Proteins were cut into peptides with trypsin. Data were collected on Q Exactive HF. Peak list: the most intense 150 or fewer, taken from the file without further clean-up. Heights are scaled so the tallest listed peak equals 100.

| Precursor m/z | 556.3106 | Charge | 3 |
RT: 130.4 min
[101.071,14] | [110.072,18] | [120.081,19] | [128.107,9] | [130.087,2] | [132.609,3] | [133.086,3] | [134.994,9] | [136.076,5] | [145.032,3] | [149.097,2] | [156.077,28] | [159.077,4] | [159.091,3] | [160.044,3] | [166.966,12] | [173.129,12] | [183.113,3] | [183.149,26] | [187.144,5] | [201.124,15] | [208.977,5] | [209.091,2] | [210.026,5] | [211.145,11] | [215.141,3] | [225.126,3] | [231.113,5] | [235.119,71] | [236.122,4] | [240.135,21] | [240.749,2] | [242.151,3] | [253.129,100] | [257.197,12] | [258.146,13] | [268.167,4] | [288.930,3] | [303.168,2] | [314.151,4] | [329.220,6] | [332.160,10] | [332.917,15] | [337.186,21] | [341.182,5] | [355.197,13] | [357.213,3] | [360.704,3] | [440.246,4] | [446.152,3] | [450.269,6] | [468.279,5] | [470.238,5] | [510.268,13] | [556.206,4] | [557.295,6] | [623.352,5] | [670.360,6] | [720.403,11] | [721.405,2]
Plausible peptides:
  VTGVFTTLQPLGSIPH, 0.99
PTMs: none | Theoretical neutral mass: 1665.9090 Da | Share of listed intensity explained: 71% | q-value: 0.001 | Observed mass: 1665.910 Da
Annotated peaks: y2+ (253.129) | y2-H2O+ (235.119) | y1+ (156.077) | PL-CO internal (183.149) | b3-H2O+ (240.135) | immonium F (120.081) | immonium H (110.072) | b2+ (201.124) | immonium Q (101.071) | y5+ (510.268) | b3+ (258.146) | PLGS internal (355.197) | a2+ (173.129) | PL internal (211.145) | y7+ (720.403) | a4+ (329.220) | y6+ (623.352) | TL-CO internal (187.144) | PLGSI internal (468.279) | TG internal (159.077) | PLG internal (268.167) | y2-H2O+ 13C (236.122) | b4+ (357.213) | TL internal (215.141) | y7++ (360.704) | LQ internal (242.151) | b2-H2O+ (183.113) | y7+ 13C (721.405)